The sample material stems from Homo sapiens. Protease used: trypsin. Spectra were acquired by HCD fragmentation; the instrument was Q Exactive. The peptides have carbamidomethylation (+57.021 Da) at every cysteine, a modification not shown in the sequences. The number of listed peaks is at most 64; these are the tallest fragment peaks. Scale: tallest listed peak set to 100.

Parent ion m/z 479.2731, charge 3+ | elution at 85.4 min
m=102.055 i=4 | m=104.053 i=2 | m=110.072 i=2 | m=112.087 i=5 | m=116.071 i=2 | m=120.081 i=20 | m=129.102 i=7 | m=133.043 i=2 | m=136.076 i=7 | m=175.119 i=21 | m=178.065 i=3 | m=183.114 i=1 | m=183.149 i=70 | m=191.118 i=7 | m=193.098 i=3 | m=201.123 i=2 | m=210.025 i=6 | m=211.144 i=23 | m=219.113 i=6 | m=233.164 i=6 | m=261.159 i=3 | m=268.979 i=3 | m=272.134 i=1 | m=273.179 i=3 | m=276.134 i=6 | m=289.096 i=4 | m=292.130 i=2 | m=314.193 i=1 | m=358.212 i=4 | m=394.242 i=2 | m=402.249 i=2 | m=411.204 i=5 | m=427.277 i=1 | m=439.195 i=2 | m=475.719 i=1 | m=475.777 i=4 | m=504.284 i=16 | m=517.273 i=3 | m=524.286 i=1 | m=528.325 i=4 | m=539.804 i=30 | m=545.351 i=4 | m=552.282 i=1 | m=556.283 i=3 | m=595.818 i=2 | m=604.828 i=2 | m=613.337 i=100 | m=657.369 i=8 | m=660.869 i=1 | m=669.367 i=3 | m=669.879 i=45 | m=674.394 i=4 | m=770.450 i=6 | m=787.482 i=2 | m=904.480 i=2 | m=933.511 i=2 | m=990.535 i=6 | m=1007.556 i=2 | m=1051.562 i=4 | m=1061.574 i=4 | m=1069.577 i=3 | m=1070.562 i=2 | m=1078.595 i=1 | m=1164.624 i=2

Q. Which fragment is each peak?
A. {"y(1)": 175.119, "y(4)": 545.351, "y(4)^2": 273.179, "y(5)": 674.394, "y(6)": 787.482, "y(6)^2": 394.242, "y(7)^2": 475.777, "y(8)": 1007.556, "y(8)^2": 504.284, "y(9)": 1078.595, "y(9)^2": 539.804, "y(10)^2": 613.337, "y(11)^2": 669.879, "b(2)": 211.144, "b(3)": 358.212, "y(2)-NH3": 314.193, "y(3)-NH3": 427.277, "y(4)-NH3": 528.325, "y(5)-NH3": 657.369, "y(6)-NH3": 770.450, "y(7)-NH3": 933.511, "y(8)-NH3": 990.535, "y(9)-NH3": 1061.574, "y(10)-NH3^2": 604.828, "y(11)-H2O^2": 660.869, "a(2)": 183.149, "internal FA-CO": 191.118, "internal FA": 219.113, "internal LF-CO": 233.164, "internal LF": 261.159, "internal FAG": 276.134, "internal AGY": 292.130, "internal FAGY": 439.195, "Imm-E": 102.055, "Imm-R-NH3": 112.087, "Imm-F": 120.081, "Imm-Y": 136.076}

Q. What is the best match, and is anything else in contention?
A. PLFAGYIETLRR (prob. 99%)

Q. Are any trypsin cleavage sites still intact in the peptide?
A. Missed after R11; count 1.

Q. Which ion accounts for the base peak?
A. m/z 613.337 is due to y(10)^2, that is, the last 10 residues (FAGYIETLRR), charge 2+.